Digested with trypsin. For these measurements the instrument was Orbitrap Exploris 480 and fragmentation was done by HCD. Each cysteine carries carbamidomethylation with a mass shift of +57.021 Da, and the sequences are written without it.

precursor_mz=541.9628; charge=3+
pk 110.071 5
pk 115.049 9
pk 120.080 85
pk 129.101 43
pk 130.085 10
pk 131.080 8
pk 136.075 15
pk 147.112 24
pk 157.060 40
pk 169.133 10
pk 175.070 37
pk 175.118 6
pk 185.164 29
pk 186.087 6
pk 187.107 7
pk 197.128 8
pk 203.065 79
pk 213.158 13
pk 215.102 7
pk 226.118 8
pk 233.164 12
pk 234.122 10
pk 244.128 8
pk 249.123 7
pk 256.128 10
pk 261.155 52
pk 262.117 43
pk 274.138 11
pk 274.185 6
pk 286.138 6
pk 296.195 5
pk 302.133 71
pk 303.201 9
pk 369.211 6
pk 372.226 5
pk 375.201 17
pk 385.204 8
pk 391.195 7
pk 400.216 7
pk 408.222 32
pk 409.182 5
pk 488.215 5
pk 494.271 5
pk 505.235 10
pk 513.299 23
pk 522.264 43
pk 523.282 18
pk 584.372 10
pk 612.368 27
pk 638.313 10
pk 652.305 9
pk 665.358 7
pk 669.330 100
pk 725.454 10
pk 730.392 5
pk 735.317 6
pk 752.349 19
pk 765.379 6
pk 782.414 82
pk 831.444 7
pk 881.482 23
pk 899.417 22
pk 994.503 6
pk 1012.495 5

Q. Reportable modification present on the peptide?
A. No modification to report.

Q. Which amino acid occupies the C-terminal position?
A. Lysine [K].

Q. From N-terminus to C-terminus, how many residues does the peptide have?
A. A total of 15 residues.

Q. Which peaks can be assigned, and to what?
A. y1 +K 147.112, y3 +GV 303.201, y5 +GY 523.282, y6 +D 638.313, y7 +N 752.349, y8 +F 899.417, y9 +I 1012.495, b4 400.216, b5 +I 513.299, b6 +V 612.368, b7 +I 725.454, y1-H2O 129.101, y1-NH3 130.085, y7-NH3 735.317, y9-H2O 994.503, a6 584.372, GDI internal 286.138, IFN internal 375.201, VGDI internal 385.204, imm(F) 120.080, imm(Y) 136.075

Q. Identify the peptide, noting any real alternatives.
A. KVGDIVIFNDGYGVK, probability 0.99

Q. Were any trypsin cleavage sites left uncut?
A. The missed-cleavage count is 1, with no cut after K1.

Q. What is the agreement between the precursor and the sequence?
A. The deviation from the calculated m/z of 541.9629 is -0.1 ppm.

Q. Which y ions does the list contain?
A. y1, y3, y5, y6, y7, y8 and y9.